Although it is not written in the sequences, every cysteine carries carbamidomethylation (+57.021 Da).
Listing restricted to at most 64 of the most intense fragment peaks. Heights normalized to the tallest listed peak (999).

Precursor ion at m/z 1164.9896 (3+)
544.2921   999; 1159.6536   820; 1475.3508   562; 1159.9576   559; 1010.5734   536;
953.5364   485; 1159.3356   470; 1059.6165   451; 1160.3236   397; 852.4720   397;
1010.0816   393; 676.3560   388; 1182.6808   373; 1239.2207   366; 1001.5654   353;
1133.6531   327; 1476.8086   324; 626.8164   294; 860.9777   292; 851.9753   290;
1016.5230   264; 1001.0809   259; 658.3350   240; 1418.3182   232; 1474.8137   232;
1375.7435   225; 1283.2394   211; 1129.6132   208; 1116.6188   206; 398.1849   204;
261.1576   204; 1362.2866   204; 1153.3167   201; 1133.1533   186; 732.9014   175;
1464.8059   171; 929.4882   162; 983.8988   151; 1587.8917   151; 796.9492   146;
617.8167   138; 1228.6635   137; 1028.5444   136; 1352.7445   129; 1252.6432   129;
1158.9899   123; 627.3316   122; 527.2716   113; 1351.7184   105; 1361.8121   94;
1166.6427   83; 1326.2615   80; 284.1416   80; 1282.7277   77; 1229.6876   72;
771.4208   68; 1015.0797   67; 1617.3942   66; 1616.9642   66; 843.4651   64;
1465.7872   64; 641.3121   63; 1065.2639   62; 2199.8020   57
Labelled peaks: y_2 +NK 261.1576 | y_4 +PW 544.2921 | y_5 +N 658.3350 | y_6 +L 771.4208 | y_8 +SA 929.4882 | y_9 +S 1016.5230 | y_10 +L 1129.6132 | y_11 +V 1228.6635 | y_12 +F 1375.7435 | y_13 +V 1474.8137 | y_14 +I 1587.8917 | y_18 2+ 1015.0797 | b_10 1028.5444 | b_12 +SH 1252.6432 | b_12 2+ 626.8164 | b_13 +V 1351.7184 | b_13 2+ 676.3560 | b_14 +I 1464.8059 | b_14 2+ 732.9014 | b_15 2+ +K 796.9492 | b_16 2+ +Q 860.9777 | b_18 2+ +GK 953.5364 | b_19 2+ +I 1010.0816 | b_20 2+ +V 1059.6165 | b_21 2+ +F 1133.1533 | b_22 2+ +V 1182.6808 | b_23 2+ +L 1239.2207 | b_24 2+ +S 1282.7277 | b_25 2+ +S 1326.2615 | b_27 2+ +AL 1418.3182 | b_28 2+ +N 1475.3508 | y_4-NH3 527.2716 | y_5-NH3 641.3121 | b_12-H2O 2+ 617.8167 | b_16-H2O 2+ 851.9753 | b_16-NH3 2+ 852.4720 | b_19-H2O 2+ 1001.0809 | b_19-NH3 2+ 1001.5654 | precursor-H2O 3+ 1158.9899 | precursor-NH3 3+ 1159.3356 | internal PW 284.1416 | internal NPW 398.1849 | b_21 2+ iso1 1133.6531 | b_24 2+ iso1 1283.2394
Assignment: GLETGSREVVSHVIKQGKIVFVLSSALNPWNK
Probability correct: 99%
Next best: none
Mass error: +6.2 ppm
Backbone bonds with an ion: 18 of 31
Protein match: 4-hydroxyphenylpyruvate dioxygenase (HPD, P32754)
Position in protein: 49-80
Measured neutral mass: 3491.947 Da

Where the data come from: Sample: Homo sapiens. Digestion was done with trypsin. Fragmentation mode: HCD.